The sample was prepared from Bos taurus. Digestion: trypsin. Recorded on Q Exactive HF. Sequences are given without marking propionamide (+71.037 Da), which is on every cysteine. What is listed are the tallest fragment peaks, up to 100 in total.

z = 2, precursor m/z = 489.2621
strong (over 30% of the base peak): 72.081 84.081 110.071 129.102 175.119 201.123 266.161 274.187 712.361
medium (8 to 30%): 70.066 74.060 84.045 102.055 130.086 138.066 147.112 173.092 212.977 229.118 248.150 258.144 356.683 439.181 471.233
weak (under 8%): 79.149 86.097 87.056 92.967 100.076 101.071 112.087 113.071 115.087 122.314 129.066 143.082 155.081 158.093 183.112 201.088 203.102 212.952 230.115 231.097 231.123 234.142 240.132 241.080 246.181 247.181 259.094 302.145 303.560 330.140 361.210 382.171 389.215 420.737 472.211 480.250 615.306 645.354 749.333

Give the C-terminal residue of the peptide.
R (arginine).

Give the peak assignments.
175.12 -> y_1+ | 274.19 -> y_2+ | 389.22 -> y_3+ | 615.31 -> y_5+ | 712.36 -> y_6+ | 356.68 -> y_6++ | 420.74 -> y_7++ | 266.16 -> b_2+ | 158.09 -> y_1-NH3+ | 248.15 -> b_2-H2O+ | 480.25 -> prec-H2O++ | 439.18 -> int(PPED) | 70.07 -> imm P | 72.08 -> imm V | 84.05 -> imm E-H2O | 84.08 -> imm K-NH3 | 102.06 -> imm E | 110.07 -> imm H | 112.09 -> imm R-NH3

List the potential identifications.
HKPPEDVR (0.99)

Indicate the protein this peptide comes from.
Solute carrier family 16 member 3 (SLC16A3, F1MXZ2), residues 502 to 509.